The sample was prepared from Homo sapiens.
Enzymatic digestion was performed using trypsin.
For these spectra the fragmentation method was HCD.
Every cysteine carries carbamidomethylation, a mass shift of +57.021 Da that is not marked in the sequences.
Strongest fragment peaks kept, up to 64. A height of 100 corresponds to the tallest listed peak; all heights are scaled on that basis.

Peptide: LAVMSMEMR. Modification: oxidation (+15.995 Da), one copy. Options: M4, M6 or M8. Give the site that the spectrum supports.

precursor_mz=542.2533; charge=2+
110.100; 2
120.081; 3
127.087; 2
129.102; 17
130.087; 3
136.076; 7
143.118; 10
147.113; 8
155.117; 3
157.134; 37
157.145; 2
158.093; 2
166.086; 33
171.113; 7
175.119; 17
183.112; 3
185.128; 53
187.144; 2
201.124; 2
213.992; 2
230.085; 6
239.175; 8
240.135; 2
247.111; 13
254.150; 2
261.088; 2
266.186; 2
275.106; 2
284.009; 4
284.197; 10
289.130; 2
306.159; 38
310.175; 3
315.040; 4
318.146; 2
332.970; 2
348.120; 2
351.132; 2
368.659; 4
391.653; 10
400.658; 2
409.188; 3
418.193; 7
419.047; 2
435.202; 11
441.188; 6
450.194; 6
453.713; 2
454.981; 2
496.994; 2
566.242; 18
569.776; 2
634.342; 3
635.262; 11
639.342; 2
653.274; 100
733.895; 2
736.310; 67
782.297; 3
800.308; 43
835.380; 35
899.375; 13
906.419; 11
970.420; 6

With the modification at M4, the peptide reads LAVM[Oxidation]SMEMR. y4 at 566.242 and y5 at 653.274 can be explained by M4 but not by M6. The fragment evidence, y2 at 306.159, y4 at 566.242 and y5 at 653.274, agrees with M4 but not with M8.

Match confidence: near certain
Fragment annotation:
y1: 175.119
y2: 306.159
y3: 435.202
y4: 566.242
y5: 653.274
y6: 800.308
y6 2+: 400.658
y7: 899.375
y7 2+: 450.194
y8: 970.420
b2: 185.128
b3: 284.197
y1-NH3: 158.093
y2-NH3: 289.130
y5-H2O: 635.262
y6-CH4SO: 736.310
y6-H2O: 782.297
y6-CH4SO 2+: 368.659
y6-H2O 2+: 391.653
y7-CH4SO: 835.380
y7-CH4SO 2+: 418.193
y7-H2O 2+: 441.188
y8-CH4SO: 906.419
b3-H2O: 266.186
a2: 157.134
AV-CO internal: 143.118
AV internal: 171.113
VM[Oxidation] internal: 247.111
ME internal: 261.088
AVM[Oxidation] internal: 318.146
SME internal: 348.120